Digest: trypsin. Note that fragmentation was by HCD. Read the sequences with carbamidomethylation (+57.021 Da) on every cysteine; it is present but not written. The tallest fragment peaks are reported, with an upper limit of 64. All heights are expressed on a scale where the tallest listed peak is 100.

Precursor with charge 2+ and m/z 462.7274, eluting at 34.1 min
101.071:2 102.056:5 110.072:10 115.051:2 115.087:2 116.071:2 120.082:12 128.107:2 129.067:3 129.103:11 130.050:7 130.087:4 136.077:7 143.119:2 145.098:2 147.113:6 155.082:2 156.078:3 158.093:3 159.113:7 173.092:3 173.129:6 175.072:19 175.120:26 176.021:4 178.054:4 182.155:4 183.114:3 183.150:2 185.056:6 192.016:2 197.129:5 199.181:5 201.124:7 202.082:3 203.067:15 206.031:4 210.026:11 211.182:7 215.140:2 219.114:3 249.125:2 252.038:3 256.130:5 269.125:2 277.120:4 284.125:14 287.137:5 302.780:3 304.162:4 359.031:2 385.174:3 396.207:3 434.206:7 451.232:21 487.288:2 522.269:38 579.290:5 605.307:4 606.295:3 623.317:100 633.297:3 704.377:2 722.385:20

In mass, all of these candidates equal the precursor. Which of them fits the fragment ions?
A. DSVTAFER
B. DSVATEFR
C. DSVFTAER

A.

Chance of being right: 0.99
Annotation:
immonium E 102.056
immonium F 120.082
int TA-CO 145.098
int TA-H2O 155.082
y1-NH3+ 158.093
int TA 173.092
int VT-CO 173.129
a2+ 175.072
y1+ 175.120
int VT-H2O 183.114
b2-H2O+ 185.056
int VT 201.124
b2+ 203.067
int AF 219.114
int FE-CO 249.125
int FE 277.120
b3-H2O+ 284.125
y2-NH3+ 287.137
y2+ 304.162
b4-H2O+ 385.174
y7-H2O++ 396.207
y3-NH3+ 434.206
y3+ 451.232
y4+ 522.269
y5-H2O+ 605.307
y5-NH3+ 606.295
y5+ 623.317
y6-H2O+ 704.377
y6+ 722.385